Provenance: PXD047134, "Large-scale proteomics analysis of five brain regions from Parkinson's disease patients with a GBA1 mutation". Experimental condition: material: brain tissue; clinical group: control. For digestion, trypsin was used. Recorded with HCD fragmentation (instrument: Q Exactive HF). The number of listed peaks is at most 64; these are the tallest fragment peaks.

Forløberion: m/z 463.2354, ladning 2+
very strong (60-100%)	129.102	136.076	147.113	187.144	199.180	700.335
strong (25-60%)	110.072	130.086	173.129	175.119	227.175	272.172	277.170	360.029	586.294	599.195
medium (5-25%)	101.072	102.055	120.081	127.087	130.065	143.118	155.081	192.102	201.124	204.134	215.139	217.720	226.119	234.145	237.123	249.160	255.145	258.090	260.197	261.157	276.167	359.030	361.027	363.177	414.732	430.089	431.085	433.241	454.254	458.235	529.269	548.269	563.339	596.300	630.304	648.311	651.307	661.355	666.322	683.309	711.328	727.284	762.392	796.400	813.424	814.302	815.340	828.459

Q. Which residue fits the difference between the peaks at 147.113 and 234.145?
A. The step is 87.032; serine (S) has residue mass 87.032 and matches it.

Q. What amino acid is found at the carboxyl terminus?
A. K (lysine).

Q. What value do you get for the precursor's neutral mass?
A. With 1.00728 as the proton mass, (m/z − 1.00728) × 2 = 924.456 Da.

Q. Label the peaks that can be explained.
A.
y1-H2O+ 129.102
y1-NH3+ 130.086
immonium Y 136.076
y1+ 147.113
a2+ 187.144
b2+ 215.139
y2+ 234.145
b6+ 529.269
y6+ 596.300
y7+ 711.328

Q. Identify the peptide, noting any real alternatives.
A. TLN[+0.9840]AGAYSK, 99%

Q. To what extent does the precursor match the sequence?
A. The computed m/z is 463.2349; the error is therefore +1.1 ppm.

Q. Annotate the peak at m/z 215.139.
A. At m/z 215.139: b2+, corresponding to the first 2 residues (TL), charge 1+.

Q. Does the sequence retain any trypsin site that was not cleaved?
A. Count: 0.

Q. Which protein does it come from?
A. Palmitoyl-protein thioesterase 1 (PPT1, P50897), residues 166 to 174.